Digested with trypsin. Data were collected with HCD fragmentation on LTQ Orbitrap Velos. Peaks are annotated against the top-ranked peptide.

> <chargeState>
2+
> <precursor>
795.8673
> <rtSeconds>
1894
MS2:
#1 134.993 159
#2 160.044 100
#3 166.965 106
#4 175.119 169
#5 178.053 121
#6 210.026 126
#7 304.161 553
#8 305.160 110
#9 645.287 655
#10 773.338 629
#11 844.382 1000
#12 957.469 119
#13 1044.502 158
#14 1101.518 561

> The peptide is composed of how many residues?
16 residues in total.

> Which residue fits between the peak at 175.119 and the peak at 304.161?
For a gap of 129.042, the match is glutamate (E), with residue mass 129.043.

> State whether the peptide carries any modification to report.
Nope.

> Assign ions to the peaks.
175.12 -> y1+; 304.16 -> y2+; 645.29 -> y5+; 773.34 -> y7+; 844.38 -> y8+; 957.47 -> y9+; 1044.50 -> y10+; 1101.52 -> y11+

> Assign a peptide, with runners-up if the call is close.
ADTTTGSIAGAPEDER
Confidence in the match: 99%

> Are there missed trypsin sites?
Count: 0.

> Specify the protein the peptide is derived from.
Histone-lysine N-methyltransferase EHMT1 (Ehmt1, Q5DW34), residues 667 to 682.

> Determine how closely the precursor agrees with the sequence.
The calculated m/z is 795.8657, so the error is +2.0 ppm.